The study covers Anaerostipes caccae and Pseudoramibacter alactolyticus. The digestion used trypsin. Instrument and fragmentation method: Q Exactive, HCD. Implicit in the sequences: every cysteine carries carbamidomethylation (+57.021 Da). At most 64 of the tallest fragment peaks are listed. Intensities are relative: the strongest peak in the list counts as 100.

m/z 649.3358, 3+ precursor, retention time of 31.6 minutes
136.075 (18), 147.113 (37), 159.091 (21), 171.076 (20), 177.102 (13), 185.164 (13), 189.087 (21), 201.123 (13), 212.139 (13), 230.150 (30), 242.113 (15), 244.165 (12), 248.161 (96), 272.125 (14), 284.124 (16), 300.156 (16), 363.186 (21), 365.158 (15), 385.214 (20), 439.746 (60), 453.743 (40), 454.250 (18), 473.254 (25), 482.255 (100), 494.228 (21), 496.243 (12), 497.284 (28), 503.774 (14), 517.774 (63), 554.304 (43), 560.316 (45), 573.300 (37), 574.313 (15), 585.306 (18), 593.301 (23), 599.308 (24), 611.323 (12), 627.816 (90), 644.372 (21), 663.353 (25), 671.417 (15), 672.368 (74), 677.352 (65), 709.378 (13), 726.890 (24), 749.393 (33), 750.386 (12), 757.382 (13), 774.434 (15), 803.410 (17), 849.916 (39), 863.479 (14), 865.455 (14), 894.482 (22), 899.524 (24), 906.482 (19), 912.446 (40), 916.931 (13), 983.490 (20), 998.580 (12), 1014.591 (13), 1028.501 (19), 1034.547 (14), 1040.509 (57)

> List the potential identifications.
DTSLRVPHGAYGVVMDTK
Assignment confidence: confident, 99%

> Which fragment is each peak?
136.08 → immonium Y
147.11 → y1+
189.09 → a2+
201.12 → internal-SL
230.15 → y2-H2O+
248.16 → y2+
363.19 → y3+
385.21 → b7++
453.74 → b8++
473.25 → b9-H2O++
482.26 → b9++
494.23 → y4+
517.77 → b10++
573.30 → b5+
593.30 → y5+
599.31 → b11++
627.82 → b12++
644.37 → a6+
672.37 → b6+
677.35 → b13++
726.89 → b14++
749.39 → y7+
849.92 → b16++
865.46 → y16++
906.48 → b8+
912.45 → y8+
983.49 → y9+
1034.55 → b10+
1040.51 → y10+

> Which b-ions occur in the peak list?
b5, b6, b7, b8, b9, b10, b11, b12, b13, b14 and b16.

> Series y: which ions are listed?
y1, y2, y3, y4, y5, y7, y8, y9, y10 and y16.

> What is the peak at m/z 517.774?
It is b10++ at m/z 517.774: the first 10 residues (DTSLRVPHGA), charge 2+.

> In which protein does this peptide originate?
DNA-directed RNA polymerase subunit beta (rpoB, B0MHE5, Anaerostipes caccae), residues 928 to 945.